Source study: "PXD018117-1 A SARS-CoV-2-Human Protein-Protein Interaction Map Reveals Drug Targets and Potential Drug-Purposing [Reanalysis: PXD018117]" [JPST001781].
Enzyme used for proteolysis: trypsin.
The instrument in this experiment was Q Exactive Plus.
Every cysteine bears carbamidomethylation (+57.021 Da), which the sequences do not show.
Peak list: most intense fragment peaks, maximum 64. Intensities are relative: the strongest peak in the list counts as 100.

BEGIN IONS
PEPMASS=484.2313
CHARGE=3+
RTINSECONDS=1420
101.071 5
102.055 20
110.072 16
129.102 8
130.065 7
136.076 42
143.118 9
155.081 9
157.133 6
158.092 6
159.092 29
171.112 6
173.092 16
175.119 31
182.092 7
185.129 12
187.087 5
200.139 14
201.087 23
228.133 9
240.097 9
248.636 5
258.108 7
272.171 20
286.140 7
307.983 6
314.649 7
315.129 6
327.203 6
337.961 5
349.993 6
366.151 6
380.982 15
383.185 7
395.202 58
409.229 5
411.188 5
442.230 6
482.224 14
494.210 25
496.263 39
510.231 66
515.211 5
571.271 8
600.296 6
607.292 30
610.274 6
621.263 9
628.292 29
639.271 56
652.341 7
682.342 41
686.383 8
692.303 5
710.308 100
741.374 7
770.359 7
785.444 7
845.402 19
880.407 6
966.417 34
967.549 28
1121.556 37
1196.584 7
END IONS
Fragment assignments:
mz,ion
175.119,y1 +R
395.202,y3 +GY
510.231,y4 +D
639.271,y5 +E
710.308,y6 +A
880.407,y8 +GI
185.129,b2 +IA
442.230,b4 +EQ
571.271,b5 +E
628.292,b6 +G
741.374,b7 +I
158.092,y1-NH3
621.263,y5-H2O
692.303,y6-H2O
610.274,b6-H2O
157.133,a2
600.296,a6
143.118,int. GI-CO
171.112,int. GI
173.092,int. AE-CO
201.087,int. AE
240.097,int. EQ-H2O
258.108,int. EQ
315.129,int. QEG
101.071,Imm-Q
102.055,Imm-E
136.076,Imm-Y
Assignment: IAEQEGIAEDGYR
Chance of being right: 0.99
Could also be: none
Formula: C61H95N17O24 | Precursor mass error: -1.0 ppm | Share of listed intensity explained: 52% | Bond coverage: 9 of 12 | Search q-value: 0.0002 | Observed mass: 1449.672 Da | Residues whose order the peaks leave open: I1-A2, E3-Q4, G11-Y12